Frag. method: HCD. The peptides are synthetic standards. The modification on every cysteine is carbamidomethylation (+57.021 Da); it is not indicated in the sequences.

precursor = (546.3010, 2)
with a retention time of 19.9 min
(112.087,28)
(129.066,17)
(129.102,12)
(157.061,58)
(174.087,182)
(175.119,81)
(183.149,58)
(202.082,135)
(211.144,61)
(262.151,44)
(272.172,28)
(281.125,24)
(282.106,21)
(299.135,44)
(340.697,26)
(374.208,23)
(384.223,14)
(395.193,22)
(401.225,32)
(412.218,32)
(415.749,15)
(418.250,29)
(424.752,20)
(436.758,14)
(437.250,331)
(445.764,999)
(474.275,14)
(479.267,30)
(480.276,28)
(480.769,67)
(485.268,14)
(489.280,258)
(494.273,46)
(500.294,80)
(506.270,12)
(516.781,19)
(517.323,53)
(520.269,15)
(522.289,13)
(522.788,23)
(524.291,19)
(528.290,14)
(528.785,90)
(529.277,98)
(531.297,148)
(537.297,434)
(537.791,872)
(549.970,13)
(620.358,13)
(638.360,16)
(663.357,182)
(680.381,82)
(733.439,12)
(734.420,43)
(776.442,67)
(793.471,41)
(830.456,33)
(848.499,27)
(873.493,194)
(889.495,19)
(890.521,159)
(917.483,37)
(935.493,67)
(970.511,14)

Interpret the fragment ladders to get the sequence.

For the precursor at m/z 546.3010 in charge state 2+, the neutral mass is 1090.587 Da.

Start at 19.018 (water plus a proton) and follow the y series from the C-terminus:
y1 175.119: +156.101 = R
y2 262.151: +87.032 = S
y3 418.250: +156.099 = R
y4 517.323: +99.073 = V
y5 680.381: +163.058 = Y
y6 793.471: +113.090 = L/I
y7 890.521: +97.050 = P
Between the last y ion and the whole peptide (MH+): 201.07 = a gap (could be N + S, in either order)

Starting from a proton (1.007), the b series reads from the N-terminus:
b2 202.082: +201.075 = a gap (could be N + S, in either order)
b3 299.135: +97.053 = P
b4 412.218: +113.083 = L/I
b ion 830.456: +418.238 = a gap, left open
b ion 917.483: +87.027 = S
From: last b ion; to: whole peptide (MH+ - H2O); difference: 156.10 = R

That gives <201.075>PLYVRSR; these steps do not settle the rest. L stands for leucine or isoleucine, which have the same mass.

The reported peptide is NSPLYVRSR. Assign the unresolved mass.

201.075 Da is NS, whose residues add up to 201.075.
Total: 1090.588 Da calculated, 1090.587 Da from the precursor.

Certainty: 0.99
Peaks accounted for:
| m/z | ion |
|---|---|
| 175.119 | y1+ |
| 262.151 | y2+ |
| 418.250 | y3+ |
| 517.323 | y4+ |
| 680.381 | y5+ |
| 340.697 | y5++ |
| 793.471 | y6+ |
| 890.521 | y7+ |
| 445.764 | y7++ |
| 489.280 | y8++ |
| 202.082 | b2+ |
| 299.135 | b3+ |
| 412.218 | b4+ |
| 830.456 | b7+ |
| 917.483 | b8+ |
| 401.225 | y3-NH3+ |
| 500.294 | y4-NH3+ |
| 663.357 | y5-NH3+ |
| 776.442 | y6-NH3+ |
| 873.493 | y7-NH3+ |
| 436.758 | y7-H2O++ |
| 437.250 | y7-NH3++ |
| 480.276 | y8-H2O++ |
| 480.769 | y8-NH3++ |
| 281.125 | b3-H2O+ |
| 282.106 | b3-NH3+ |
| 395.193 | b4-NH3+ |
| 174.087 | a2+ |
| 384.223 | a4+ |
| 889.495 | a8+ |
| 537.297 | precursor-H2O++ |
| 537.791 | precursor-NH3++ |
| 183.149 | internal PL-CO |
| 211.144 | internal PL |
| 374.208 | internal PLY |
| 506.270 | internal YVRS |
| 112.087 | imm(R-NH3) |